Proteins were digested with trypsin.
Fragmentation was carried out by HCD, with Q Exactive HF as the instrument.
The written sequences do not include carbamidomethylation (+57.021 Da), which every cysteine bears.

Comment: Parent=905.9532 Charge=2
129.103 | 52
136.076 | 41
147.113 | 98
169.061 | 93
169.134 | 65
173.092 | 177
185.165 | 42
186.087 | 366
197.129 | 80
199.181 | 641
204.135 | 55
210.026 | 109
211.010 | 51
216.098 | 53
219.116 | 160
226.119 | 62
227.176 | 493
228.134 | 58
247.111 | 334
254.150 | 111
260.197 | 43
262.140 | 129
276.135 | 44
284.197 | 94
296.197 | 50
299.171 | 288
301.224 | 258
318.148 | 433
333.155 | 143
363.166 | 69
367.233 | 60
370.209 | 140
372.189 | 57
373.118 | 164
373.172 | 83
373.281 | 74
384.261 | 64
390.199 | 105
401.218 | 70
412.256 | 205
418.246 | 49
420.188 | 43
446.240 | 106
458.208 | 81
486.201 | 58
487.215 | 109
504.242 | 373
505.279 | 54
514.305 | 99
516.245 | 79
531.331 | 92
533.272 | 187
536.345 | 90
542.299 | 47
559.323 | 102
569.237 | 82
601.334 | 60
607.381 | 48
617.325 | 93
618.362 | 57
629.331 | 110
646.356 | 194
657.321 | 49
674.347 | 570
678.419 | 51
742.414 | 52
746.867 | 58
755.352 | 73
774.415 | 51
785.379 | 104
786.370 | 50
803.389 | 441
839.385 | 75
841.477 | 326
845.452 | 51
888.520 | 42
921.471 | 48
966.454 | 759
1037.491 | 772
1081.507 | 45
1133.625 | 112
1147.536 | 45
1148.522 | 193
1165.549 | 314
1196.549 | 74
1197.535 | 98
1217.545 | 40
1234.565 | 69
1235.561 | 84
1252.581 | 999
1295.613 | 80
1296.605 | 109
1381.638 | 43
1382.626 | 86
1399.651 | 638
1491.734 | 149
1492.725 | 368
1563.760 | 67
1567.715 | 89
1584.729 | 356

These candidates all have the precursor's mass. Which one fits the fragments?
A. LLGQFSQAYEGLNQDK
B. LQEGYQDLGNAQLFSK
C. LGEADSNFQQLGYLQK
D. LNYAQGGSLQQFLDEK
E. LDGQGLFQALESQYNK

LLGQFSQAYEGLNQDK, candidate A.

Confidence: 0.99
Identified fragments:
1252.58 y11
1037.49 y9
966.45 y8
199.18 a2
1399.65 y12
674.35 y6
227.18 b2
803.39 y7
504.24 y4
186.09 internal GQ
1584.73 y14
1165.55 y10
299.17 internal LGQ
412.26 b4
646.36 b6
1148.52 y10-NH3
333.16 internal GQF
262.14 y2
629.33 b6-NH3
487.22 y4-NH3
446.24 internal LGQF
390.20 y3
785.38 y7-H2O
559.32 b5
147.11 y1
284.20 b3
617.33 y5
531.33 a5
1567.72 y14-NH3
1382.63 y12-NH3
1235.56 y11-NH3
373.17 y3-NH3
755.35 y13-H2O^2
1234.57 y11-H2O
363.17 internal QFS
384.26 a4
228.13 internal LN
372.19 y3-H2O
618.36 a6
216.10 internal SQ
129.10 y1-H2O
845.45 b8
774.42 b7
786.37 y7-NH3
657.32 y6-NH3
542.30 b5-NH3
1147.54 y10-H2O
276.14 internal QF
420.19 internal GQFS
1381.64 y12-H2O
136.08 Y immonium